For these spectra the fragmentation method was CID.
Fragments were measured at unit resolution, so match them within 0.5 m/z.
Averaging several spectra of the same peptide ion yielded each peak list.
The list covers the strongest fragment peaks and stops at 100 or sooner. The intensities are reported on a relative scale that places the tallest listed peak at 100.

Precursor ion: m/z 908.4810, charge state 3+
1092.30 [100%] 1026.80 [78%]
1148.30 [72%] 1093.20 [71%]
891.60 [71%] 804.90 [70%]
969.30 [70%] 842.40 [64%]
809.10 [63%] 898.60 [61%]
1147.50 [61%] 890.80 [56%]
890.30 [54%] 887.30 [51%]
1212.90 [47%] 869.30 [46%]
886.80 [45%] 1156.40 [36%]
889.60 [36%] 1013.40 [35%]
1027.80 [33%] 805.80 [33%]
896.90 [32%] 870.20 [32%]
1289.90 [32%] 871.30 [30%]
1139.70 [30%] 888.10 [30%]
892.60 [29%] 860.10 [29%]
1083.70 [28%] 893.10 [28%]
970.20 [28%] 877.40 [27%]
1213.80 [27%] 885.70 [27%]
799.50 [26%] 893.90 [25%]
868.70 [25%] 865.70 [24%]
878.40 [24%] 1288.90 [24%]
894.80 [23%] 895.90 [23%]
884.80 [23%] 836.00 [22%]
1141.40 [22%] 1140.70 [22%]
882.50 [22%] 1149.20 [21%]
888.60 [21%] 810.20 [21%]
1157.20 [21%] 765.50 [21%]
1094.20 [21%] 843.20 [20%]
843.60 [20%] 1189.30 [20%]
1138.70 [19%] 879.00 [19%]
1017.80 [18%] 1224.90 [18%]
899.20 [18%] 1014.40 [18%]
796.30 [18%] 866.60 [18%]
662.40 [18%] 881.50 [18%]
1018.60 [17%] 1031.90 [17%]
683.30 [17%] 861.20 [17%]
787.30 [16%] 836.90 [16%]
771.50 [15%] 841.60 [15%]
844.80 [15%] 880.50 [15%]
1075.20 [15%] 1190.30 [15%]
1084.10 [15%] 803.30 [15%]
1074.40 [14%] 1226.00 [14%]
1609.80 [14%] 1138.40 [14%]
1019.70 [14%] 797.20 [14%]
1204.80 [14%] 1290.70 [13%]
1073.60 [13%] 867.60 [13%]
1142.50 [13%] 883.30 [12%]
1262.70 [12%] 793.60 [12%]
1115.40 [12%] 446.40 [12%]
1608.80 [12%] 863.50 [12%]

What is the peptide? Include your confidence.
LSVLQMDVTKPEQIKDVHSEVAEK (99%)

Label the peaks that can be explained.
446.40 y4, 662.40 y6, 771.50 y20+++, 799.50 y7, 804.90 y14++, 809.10 y21+++, 869.30 y15++, 886.80 b8, 898.60 y8, 969.30 y17++, 1013.40 y9, 1014.40 y9 13C, 1026.80 y18++, 1031.90 b18++, 1075.20 b19++, 1092.30 y19++, 1139.70 b20++, 1156.40 y20++, 1189.30 b21++, 1212.90 b11 or y21++, 1224.90 b22++, 1608.80 y14, 1609.80 y14 13C

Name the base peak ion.
Ion y19++ is the peak at m/z 1092.30: the last 19 residues (MDVTKPEQIKDVHSEVAEK), charge 2+.

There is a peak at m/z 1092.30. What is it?
m/z 1092.30 corresponds to y19++, i.e. the last 19 residues (MDVTKPEQIKDVHSEVAEK), charge 2+.